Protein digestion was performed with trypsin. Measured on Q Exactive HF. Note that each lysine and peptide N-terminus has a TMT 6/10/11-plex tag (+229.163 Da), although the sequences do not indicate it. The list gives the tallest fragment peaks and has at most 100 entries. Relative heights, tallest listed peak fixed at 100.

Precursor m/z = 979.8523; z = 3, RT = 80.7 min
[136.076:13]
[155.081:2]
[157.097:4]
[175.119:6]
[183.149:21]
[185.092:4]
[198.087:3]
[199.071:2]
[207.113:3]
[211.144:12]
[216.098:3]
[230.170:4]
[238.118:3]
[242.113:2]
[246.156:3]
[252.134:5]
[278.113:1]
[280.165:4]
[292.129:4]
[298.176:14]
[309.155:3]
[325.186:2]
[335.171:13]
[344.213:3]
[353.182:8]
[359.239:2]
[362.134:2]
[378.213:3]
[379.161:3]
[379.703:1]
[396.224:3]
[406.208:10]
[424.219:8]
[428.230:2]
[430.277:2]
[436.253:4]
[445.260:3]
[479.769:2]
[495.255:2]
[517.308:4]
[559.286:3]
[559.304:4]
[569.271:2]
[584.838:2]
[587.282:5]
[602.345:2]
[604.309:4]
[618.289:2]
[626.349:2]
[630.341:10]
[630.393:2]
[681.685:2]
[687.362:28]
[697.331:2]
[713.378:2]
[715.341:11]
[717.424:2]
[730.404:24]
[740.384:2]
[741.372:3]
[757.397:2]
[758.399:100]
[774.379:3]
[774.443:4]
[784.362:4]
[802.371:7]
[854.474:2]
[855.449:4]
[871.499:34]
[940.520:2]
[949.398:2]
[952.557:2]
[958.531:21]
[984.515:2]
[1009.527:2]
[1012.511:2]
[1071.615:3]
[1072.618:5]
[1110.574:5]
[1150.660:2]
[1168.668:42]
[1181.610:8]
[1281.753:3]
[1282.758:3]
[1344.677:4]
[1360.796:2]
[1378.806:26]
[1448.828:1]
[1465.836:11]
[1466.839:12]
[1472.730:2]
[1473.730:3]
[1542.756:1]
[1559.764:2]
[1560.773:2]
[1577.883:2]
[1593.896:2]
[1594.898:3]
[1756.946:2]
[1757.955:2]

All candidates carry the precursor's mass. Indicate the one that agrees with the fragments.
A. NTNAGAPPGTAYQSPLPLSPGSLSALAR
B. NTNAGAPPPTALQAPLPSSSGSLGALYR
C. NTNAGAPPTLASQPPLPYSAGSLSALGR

The answer is A.

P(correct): 99%
What each peak is:
175.119,y1 +R
246.156,y2 +A
359.239,y3 +L
430.277,y4 +A
517.308,y5 +S
630.393,y6 +L
717.424,y7 +S
774.443,y8 +G
871.499,y9 +P
436.253,y9^2
958.531,y10 +S
479.769,y10^2
1071.615,y11 +L
1168.668,y12 +P
584.838,y12^2
1281.753,y13 +L
1378.806,y14 +P
1465.836,y15 +S
1593.896,y16 +Q
1756.946,y17 +Y
344.213,b1 +N
445.260,b2 +T
559.304,b3 +N
630.341,b4 +A
687.362,b5 +G
758.399,b6 +A
855.449,b7 +P
1009.527,b9 +PG
1110.574,b10 +T
1181.610,b11 +A
1344.677,b12 +Y
1472.730,b13 +Q
1559.764,b14 +S
854.474,y9-NH3
940.520,y10-H2O
1150.660,y12-H2O
1360.796,y14-H2O
428.230,b2-NH3
740.384,b6-H2O
741.372,b6-NH3
602.345,a4
730.404,a6
155.081,int(PG)
157.097,int(SP-CO)
183.149,int(PL-CO)
185.092,int(SP)
198.087,int(TN-H2O)
211.144,int(PL)
216.098,int(TN)
242.113,int(SPG)
252.134,int(PPG)
280.165,int(SPL-H2O)
292.129,int(YQ)
298.176,int(SPL)
353.182,int(PPGT)
379.161,int(YQS)
424.219,int(PPGTA)
587.282,int(PPGTAY)
618.289,int(PGTAYQ)
136.076,Imm-Y
230.170,cleaved tag
1282.758,y13 iso1
1466.839,y15 iso1
1473.730,b13 iso1
1560.773,b14 iso1
1594.898,y16 iso1
1757.955,y17 iso1